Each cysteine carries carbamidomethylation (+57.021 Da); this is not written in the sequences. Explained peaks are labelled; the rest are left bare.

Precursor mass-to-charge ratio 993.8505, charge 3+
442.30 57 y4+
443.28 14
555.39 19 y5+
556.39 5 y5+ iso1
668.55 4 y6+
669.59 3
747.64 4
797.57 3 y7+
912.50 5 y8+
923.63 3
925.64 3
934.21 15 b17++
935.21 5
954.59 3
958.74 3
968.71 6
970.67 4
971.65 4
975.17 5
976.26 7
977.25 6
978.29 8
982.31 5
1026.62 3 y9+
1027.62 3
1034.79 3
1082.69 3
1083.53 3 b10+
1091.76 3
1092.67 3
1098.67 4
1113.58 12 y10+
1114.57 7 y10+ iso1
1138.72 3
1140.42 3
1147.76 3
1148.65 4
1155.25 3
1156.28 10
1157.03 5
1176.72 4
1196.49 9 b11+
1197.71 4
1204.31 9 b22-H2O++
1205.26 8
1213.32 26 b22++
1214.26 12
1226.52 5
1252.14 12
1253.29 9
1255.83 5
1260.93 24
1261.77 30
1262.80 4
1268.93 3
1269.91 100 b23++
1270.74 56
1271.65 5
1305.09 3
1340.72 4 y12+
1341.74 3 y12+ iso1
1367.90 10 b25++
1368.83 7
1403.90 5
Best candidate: AGNEANRQELLTTLQNLSNDELLPVAR
Confidence: 99%
Mods: none | Chemical formula: C125H211N39O45 | Calculated monoisotopic mass: 2978.5421 Da | Observed mass: 2978.530 Da

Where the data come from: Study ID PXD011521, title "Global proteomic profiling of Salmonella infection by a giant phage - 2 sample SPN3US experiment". The peptides come from proteins digested with trypsin. MS/MS acquired on LTQ Orbitrap Velos. Fragment masses are of low resolution, good to about 0.5 m/z.